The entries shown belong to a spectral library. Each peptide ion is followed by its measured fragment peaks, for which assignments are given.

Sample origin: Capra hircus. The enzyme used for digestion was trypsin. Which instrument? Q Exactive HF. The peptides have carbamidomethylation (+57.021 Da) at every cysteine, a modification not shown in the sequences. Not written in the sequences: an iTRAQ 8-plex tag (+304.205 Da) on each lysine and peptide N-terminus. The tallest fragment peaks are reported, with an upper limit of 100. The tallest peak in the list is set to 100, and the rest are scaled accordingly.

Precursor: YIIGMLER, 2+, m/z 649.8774
125.201 14
130.065 17
136.076 23 Imm-Y
143.110 13
145.100 13
147.109 22
158.092 20 y1-NH3+
171.201 23
175.120 100 y1+
201.181 43
203.184 26
219.191 14
221.194 14
227.424 87
259.093 29
269.122 17
277.151 18
287.141 17 y2-NH3+
304.164 16 y2+
304.218 14
312.051 16
468.274 55 b1+
581.364 18 b2+
605.307 20 y5+
718.393 29 y6+
751.466 18 b4+
831.479 41 y7+
994.537 98
1156.651 23
Confidence: 99%

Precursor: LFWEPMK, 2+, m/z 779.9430
104.053 7 Imm-M
110.072 10
129.103 6
130.065 5
136.076 7
139.086 9
141.093 14
141.103 13
143.103 8
145.101 34
147.109 36
149.116 9
159.091 8 Imm-W
159.105 11
163.111 27
165.118 7
188.109 5
188.148 4
189.090 9
201.107 7
201.182 59
203.184 32
204.772 4
205.191 11
219.192 33
220.925 4
221.195 19
223.202 11
227.416 7
233.131 4
304.225 19
305.210 34 cleaved tag
315.119 6
323.220 4
362.231 5
375.205 6
390.300 18 a1+
418.294 100 b1+
451.316 42 y1+
461.302 6
486.238 5
537.365 18 a2+
565.362 42 b2+
603.887 5
608.376 9
679.408 59 y3+
707.445 14
723.445 16 a3+
748.500 5
751.440 14 b3+
790.440 8 y4-H2O+
808.445 7 y4+
852.489 10 a4+
879.512 5
880.487 24 b4+
1080.639 4
1141.593 8 y6+
1254.677 8
Confidence: 95%

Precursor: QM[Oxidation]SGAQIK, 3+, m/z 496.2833
101.071 43 Imm-Q
110.072 4
125.071 3
127.051 3
129.066 13
129.102 7
130.086 5
139.087 7
141.092 15
141.105 4
143.107 6
145.061 7
145.100 12
147.109 24
149.117 11
153.066 4
153.107 40
157.098 4
159.104 6
163.112 6
165.118 3
171.076 3
173.128 2
175.119 5
196.145 6
197.129 11
198.089 2
200.103 9
201.182 29
203.140 4
203.184 36
205.190 14
210.088 5
213.115 6
214.155 6
215.122 4
216.099 4
217.064 11
217.137 18
219.193 23
220.193 2
221.194 26
223.201 10
227.423 5
231.126 4
233.131 5
235.075 6
236.145 3
258.655 6
264.099 3
270.145 3
270.657 3
279.169 3
279.663 3
282.142 4
284.654 4
290.655 22
292.095 3 int. M[Oxidation]SG
293.167 3
304.224 3
305.208 17 cleaved tag
307.681 3
316.650 8
321.677 9
322.235 7
325.165 17
334.171 4
337.727 9
339.681 2
342.176 3
345.121 3
353.677 16
362.684 3
363.134 2
405.272 7 a1+
433.267 100 b1+
451.314 84 y1+
516.300 7 b2-CH4SO+
534.319 3
563.273 3 b2-NH3+
564.397 28 y2+
575.341 3
580.300 13 b2+
603.334 3 b3-CH4SO+
616.337 2
642.350 2
660.359 13 b4-CH4SO+
667.331 5 b3+
675.433 10 y3-NH3+
687.378 6
703.402 10
706.345 3 b4-H2O+
707.337 2 b4-NH3+
724.355 23 b4+
731.396 10 b5-CH4SO+
767.395 7 a5+
768.408 3
795.394 11 b5+
859.454 6 b6-CH4SO+
923.453 5 b6+
Confidence: 99%

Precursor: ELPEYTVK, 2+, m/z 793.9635
110.071 5
126.229 2
130.086 4
136.076 6 Imm-Y
139.086 6
141.093 8
141.103 8
143.108 4
145.100 10
147.109 18
149.117 7
155.081 4
157.096 4
159.105 4
163.111 5
165.118 5
171.076 3
191.106 3
199.109 4
201.182 39
203.183 22
205.191 14
219.192 19
221.195 9
223.201 6
227.103 14 int. PE
227.420 5
251.145 3
269.957 2
304.227 4
305.209 11 cleaved tag
323.220 3
328.193 3
387.203 3
390.167 7
406.257 10 a1+
433.253 6
434.252 100 b1+
451.315 22 y1+
473.204 10
519.339 20 a2+
529.314 3
547.336 39 b2+
550.383 7 y2+
651.430 7 y3+
736.389 8
766.345 4
773.432 11 b4+
814.495 6 y4+
908.503 4 a5+
936.491 5 b5+
1019.530 7 b6-H2O+
1037.539 4 b6+
1040.581 14 y6+
1136.618 3
1153.662 6 y7+
1264.697 3
1282.721 6
Confidence: 99%

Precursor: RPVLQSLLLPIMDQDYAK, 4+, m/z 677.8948
101.071 6 Imm-Q
104.053 21 Imm-M
110.072 3
133.061 6
136.076 35 Imm-Y
139.086 4
141.093 4
143.108 2
145.101 3
147.109 8
149.117 3
163.112 3
171.336 3
171.355 3
171.409 2
181.061 3
183.149 32 int. LP-CO
183.168 4
191.106 30
201.070 3
201.183 14
203.183 13
205.191 5
207.113 3
211.144 19 int. LP
219.081 2 int. MD-CO
219.192 11
221.193 12
223.201 8
226.896 5
227.066 5
227.434 9
227.947 5
244.092 14 int. DQ
247.076 6 int. MD
251.104 3
270.108 2
282.072 3
302.161 3
304.191 5
305.209 6 cleaved tag
307.200 3
323.224 3
342.094 9
359.118 5 int. DQD
417.273 4
418.295 3
449.791 26 b5++
451.313 40 y1+
457.211 10 int. PIMD
461.308 3 b1+
479.312 6
484.303 22 b6-H2O++
490.162 4 int. MDQD
492.806 3
493.306 85 b6++
508.336 6
522.351 34 y2+
526.847 3
535.849 19
540.843 42 b7-H2O++
549.349 3
549.849 100 b7++
585.288 3
592.393 5
605.891 3
606.391 92 b8++
623.356 7
662.936 16 b9++
685.419 12 y3+
700.297 3 int. PIMDQD
711.461 4 b10++
736.441 3
770.520 4 b4+
800.439 6 y4+
957.595 3
967.608 3 b6-H2O+
968.586 4 b6-NH3+
985.611 12 b6+
1043.513 3 y6+
1070.695 5 a7+
1098.688 19 b7+
1183.776 8 a8+
1184.795 4
1211.775 16 b8+
1217.622 3
1296.868 9 a9+
1324.862 9 b9+
2158.413 3
Confidence: 99%

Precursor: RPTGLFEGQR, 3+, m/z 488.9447
101.071 66 Imm-Q
102.055 12 Imm-E
104.053 9
110.071 44
112.087 25 Imm-R-NH3
127.087 9
129.065 15
129.102 6
136.076 11
139.086 9
141.091 6
143.102 25
145.100 33
146.092 10
147.109 18
149.116 8
152.606 6
153.107 100
155.081 8
157.098 11
158.093 22 y1-NH3+
159.104 13
163.111 23
169.061 7
169.134 11
171.113 12
175.119 60 y1+
181.098 6
181.619 6
186.088 11
197.130 10
201.180 33
203.183 18
205.191 9
212.104 7
217.136 14
219.190 26
221.195 12
223.201 7
225.650 6
227.102 6
227.420 6
231.157 20 b1++
240.098 14
249.124 7
269.125 7
271.178 6
277.118 8
281.166 9
304.225 15
305.207 15
322.234 13
323.218 9
326.142 16
344.722 8
358.720 15 b4++
360.198 30 y3+
360.247 49
376.246 16
401.266 36
405.273 7
415.262 31 b5++
433.266 77
440.277 8
444.283 51
450.297 7
451.311 28
461.308 7 b1+
474.269 6
474.800 20
477.294 8
491.286 42
497.298 7
533.329 7
539.316 6
544.295 6
553.315 25 b7++
561.324 38
562.321 30
581.828 12 b8++
633.385 9
636.307 32 y5+
661.388 6
661.865 10
663.368 28
672.365 7
689.380 21
699.402 16 b4-NH3+
716.431 14 b4+
749.397 8 y6+
801.522 14 a5+
806.412 23 y7+
807.438 6
812.487 8 b5-NH3+
829.512 18 b5+
907.457 18 y8+
948.580 8
960.502 6
1004.511 33 y9+
1143.580 6
Confidence: 99%